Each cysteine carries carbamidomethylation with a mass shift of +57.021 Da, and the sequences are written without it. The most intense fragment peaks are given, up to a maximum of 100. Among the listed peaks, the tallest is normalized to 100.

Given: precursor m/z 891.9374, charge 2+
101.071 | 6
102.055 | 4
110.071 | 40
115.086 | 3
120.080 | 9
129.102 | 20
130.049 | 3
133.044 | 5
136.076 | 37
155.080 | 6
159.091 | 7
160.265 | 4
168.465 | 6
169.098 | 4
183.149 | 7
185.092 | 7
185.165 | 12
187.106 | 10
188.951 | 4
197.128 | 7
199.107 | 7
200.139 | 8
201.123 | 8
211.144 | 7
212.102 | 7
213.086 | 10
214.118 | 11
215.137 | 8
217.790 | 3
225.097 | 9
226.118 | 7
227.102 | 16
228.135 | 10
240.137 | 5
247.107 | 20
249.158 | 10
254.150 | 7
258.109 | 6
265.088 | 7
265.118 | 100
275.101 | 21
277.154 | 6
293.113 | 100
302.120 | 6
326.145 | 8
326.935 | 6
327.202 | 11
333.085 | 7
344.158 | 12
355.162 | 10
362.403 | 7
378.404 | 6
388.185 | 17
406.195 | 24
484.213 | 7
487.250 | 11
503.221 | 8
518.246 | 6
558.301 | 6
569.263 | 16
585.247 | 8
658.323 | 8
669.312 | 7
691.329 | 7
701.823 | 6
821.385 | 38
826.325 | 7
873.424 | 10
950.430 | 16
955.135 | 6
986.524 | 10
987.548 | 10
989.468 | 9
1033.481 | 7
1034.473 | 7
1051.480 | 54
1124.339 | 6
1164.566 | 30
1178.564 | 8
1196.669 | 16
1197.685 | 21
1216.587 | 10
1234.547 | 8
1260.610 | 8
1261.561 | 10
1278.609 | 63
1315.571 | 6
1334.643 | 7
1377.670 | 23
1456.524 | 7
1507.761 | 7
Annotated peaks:
102.055 → a1
110.071 → H immonium
136.076 → Y immonium
197.128 → internal-IT-H2O
200.139 → internal-NI-CO
214.118 → internal-VN
215.137 → internal-IT
225.097 → internal-SH
228.135 → internal-NI
249.158 → internal-YL-CO
265.118 → a2
275.101 → b2-H2O
277.154 → internal-YL
293.113 → b2
326.145 → y3-H2O
327.202 → internal-LVN
344.158 → y3
388.185 → b3-H2O
406.195 → b3
484.213 → y5-H2O
487.250 → b4-H2O
658.323 → y6
821.385 → y7
950.430 → y8
1033.481 → y9-H2O
1051.480 → y9
1164.566 → y10
1260.610 → y11-H2O
1261.561 → y11-NH3
1278.609 → y11
1377.670 → y12
Likeliest peptide: EYLVNITEYRASHST
Est. probability: 99%
Mods: none
Formula: C78H119N21O27
Calculated monoisotopic mass: 1781.8584 Da
Mass error: +1.0 ppm
Matched intensity: 60%
Measured neutral mass: 1781.860 Da

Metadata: Recorded for this sample: run type: standard. Method used for fragmentation: HCD. Material: synthetic peptides.